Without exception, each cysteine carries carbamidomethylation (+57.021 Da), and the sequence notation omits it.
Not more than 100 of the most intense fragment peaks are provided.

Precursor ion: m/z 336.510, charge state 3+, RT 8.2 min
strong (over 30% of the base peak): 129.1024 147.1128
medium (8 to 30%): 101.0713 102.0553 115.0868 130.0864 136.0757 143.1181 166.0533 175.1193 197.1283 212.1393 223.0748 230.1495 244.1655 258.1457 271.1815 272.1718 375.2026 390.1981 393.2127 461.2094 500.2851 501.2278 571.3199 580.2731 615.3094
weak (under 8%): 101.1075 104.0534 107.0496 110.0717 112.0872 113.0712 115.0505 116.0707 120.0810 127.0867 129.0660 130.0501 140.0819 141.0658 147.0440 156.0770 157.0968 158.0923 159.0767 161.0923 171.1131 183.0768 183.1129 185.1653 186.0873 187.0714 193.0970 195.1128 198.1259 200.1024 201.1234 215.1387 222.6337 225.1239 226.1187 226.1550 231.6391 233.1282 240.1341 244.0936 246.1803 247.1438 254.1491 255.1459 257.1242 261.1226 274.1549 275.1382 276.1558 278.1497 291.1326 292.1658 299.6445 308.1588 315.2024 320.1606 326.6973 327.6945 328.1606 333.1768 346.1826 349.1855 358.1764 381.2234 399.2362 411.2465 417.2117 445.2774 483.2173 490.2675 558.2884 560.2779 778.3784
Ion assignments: {"y1+ +K": 147.11, "y2+ +E": 276.16, "y3+ +G": 333.18, "y4+ +G": 390.20, "y6+ +PQ": 615.31, "y6++": 308.16, "y7+ +Y": 778.38, "b2+ +TK": 230.15, "b3+ +Y": 393.21, "b4+ +P": 490.27, "y1-H2O+": 129.10, "y1-NH3+": 130.09, "y2-H2O+": 258.15, "y5-NH3+": 501.23, "y6-NH3++": 299.64, "b2-H2O+": 212.14, "b3-H2O+": 375.20, "b7-NH3++": 358.18, "int. GGE": 244.09, "imm(Q)": 101.07, "imm(K)": 101.11, "imm(E)": 102.06, "imm(Y)": 136.08}
First choice: TKYPQGGEK
Probability: 0.99
Close rivals: n/a
Modified residues: none
Formula: C44H70N12O15
Calculated mass: 1006.5084 Da
Matched intensity: 48%
Bonds covered: 7 of 8
Measured neutral mass: 1006.508 Da
Order not shown by the fragments: T1-K2

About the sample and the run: The digest was prepared with trypsin. Note that the data were acquired on Q Exactive HF with HCD fragmentation.